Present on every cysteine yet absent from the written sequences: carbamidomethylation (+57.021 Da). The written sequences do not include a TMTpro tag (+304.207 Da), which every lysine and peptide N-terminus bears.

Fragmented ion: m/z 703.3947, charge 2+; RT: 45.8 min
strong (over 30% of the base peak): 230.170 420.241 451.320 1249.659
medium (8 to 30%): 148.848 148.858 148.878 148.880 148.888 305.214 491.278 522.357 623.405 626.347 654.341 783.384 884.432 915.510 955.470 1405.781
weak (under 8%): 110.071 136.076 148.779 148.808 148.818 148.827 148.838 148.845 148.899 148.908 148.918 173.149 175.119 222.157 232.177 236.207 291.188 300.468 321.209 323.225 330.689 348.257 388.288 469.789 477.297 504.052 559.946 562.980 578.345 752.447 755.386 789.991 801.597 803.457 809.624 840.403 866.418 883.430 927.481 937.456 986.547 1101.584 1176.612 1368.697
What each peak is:
m/z 451.320: y1
m/z 522.357: y2
m/z 623.405: y3
m/z 752.447: y4
m/z 915.510: y5
m/z 986.547: y6
m/z 420.241: b1
m/z 491.278: b2
m/z 654.341: b3
m/z 783.384: b4
m/z 884.432: b5
m/z 955.470: b6
m/z 866.418: b5-H2O
m/z 937.456: b6-H2O
m/z 626.347: a3
m/z 755.386: a4
m/z 1405.781: precursor
m/z 136.076: Y immonium
m/z 305.214: tag ion
Matches:
1) DAYETAK [0.99]
Modifications: only the fixed ones | Formula: C50[13C]14H102N10[15N]4O20 | Calculated monoisotopic mass: 1404.7746 Da | Precursor error: +0.2 ppm | Backbone bonds with an ion: 6 of 6 | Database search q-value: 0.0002 | Neutral mass: 1404.775 Da

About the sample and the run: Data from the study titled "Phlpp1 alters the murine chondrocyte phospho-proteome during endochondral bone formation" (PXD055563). Sample species: Mus musculus. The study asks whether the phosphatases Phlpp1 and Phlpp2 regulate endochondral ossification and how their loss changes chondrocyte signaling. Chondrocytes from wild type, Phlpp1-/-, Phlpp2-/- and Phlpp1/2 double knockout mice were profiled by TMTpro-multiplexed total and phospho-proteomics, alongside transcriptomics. Sample details: material: chondrocytes; extract: total protein (unenriched); fraction: 08. Digestion enzyme: trypsin. Instrument for these spectra: Orbitrap Fusion Lumos.